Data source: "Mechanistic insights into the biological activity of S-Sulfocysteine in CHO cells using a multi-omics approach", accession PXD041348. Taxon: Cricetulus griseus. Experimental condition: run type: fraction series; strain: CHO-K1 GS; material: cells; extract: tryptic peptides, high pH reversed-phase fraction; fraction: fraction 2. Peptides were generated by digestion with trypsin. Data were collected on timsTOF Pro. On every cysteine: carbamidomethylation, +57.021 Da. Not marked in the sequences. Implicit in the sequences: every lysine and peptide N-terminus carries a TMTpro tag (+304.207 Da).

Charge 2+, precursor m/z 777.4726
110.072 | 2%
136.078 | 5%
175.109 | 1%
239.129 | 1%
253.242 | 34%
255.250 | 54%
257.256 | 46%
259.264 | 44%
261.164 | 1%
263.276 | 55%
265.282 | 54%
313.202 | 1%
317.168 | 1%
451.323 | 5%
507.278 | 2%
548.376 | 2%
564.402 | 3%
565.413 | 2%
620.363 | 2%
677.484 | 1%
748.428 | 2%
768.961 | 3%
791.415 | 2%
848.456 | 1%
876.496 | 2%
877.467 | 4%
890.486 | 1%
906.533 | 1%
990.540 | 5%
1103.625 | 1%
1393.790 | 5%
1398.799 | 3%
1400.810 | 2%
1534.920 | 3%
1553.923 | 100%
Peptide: SDLQEIIK
P(correct): 80%
Next best: anything else (confidence 20%)
Precursor neutral mass: 1552.931 Da
Peak identities:
y1 451.323
b2 507.278
y2 564.402
b3 620.363
y3 677.484
b4 748.428
parent-NH3²⁺ 768.961
b5 877.467
b6 990.540
b7 1103.625